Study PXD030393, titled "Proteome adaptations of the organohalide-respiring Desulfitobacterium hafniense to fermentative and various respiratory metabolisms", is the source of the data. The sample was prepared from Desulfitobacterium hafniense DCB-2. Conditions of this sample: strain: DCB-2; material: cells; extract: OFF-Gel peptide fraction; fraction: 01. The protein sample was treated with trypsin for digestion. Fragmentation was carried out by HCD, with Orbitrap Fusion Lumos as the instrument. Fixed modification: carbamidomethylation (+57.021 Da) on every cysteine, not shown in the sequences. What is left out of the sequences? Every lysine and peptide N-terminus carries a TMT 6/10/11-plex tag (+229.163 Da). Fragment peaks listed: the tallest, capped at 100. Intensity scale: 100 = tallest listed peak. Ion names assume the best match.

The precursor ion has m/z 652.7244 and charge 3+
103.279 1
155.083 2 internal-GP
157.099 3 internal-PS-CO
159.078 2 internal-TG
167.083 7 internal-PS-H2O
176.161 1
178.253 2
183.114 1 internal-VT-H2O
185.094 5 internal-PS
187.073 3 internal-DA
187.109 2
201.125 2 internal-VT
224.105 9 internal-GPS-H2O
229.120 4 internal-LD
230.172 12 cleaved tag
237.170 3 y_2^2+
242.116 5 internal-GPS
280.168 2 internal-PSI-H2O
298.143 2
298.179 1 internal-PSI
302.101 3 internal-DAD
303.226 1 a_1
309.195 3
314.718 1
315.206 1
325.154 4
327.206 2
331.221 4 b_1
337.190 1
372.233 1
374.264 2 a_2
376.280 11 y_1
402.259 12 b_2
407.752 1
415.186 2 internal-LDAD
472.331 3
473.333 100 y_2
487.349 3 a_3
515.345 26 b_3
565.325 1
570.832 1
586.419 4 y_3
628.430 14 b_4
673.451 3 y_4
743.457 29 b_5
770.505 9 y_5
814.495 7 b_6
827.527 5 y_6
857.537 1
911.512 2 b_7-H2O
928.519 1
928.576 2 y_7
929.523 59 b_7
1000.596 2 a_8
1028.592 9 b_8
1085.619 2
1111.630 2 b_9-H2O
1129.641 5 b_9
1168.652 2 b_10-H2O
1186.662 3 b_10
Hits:
  TAILDADVTGPSIPK [99%]
Modifications: only the fixed ones; Calculated mass: 1955.1345 Da; Share of listed intensity explained: 93%; Bond coverage: 14 of 14; Measured neutral mass: 1955.151 Da; Termini: one end was not made by the enzyme; Residues whose order the peaks leave open: none